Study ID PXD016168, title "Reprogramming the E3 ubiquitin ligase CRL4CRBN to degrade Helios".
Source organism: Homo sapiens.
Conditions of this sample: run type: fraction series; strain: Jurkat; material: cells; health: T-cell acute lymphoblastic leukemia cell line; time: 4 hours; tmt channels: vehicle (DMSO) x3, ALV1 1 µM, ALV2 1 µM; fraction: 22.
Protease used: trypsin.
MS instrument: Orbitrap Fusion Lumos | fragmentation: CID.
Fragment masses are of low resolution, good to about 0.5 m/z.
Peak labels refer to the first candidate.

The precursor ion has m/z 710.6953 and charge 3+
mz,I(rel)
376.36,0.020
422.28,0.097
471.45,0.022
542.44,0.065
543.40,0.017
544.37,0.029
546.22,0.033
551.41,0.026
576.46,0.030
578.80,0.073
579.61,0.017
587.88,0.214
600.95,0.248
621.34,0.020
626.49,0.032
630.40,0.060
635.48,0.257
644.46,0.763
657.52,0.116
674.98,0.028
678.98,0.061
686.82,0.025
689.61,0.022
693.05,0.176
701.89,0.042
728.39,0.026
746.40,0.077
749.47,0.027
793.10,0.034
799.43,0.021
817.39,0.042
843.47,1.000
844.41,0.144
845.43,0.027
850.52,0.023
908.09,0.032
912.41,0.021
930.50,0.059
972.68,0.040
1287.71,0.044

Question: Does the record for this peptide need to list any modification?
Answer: Yes. Modification list: a TMT 6/10/11-plex tag on K10.

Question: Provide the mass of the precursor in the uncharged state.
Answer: Mass (neutral) 2129.064 Da, computed as (m/z − 1.00728) × 3.

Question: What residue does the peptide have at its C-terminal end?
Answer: Arginine, R.

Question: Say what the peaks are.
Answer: 843.47 = y7 | 422.28 = y7²⁺ | 600.95 = y8²⁺ +K[TMT6plex] | 657.52 = y9²⁺ +I | 749.47 = y11²⁺ +LA | 793.10 = y12²⁺ +S | 850.52 = y13²⁺ +D | 908.09 = y14²⁺ +D | 972.68 = y15²⁺ +E | 546.22 = b5 | 817.39 = b8 +SLA | 930.50 = b9 +I | 1287.71 = b10 +K[TMT6plex] | 644.46 = b10²⁺ | 799.43 = b8-H2O | 912.41 = b9-H2O | 635.48 = b10-H2O²⁺ | 693.05 = y10²⁺ or b11²⁺ | 844.41 = y7 13C

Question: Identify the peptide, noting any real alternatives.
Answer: GEEDDSLAIK[TMT6plex]PPQQMSR
How sure: almost certain, 99%

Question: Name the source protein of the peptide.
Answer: Cyclin-dependent kinase 11A (CDK11A, Q9UQ88), residues 77 to 93 (shared; other genes: 1).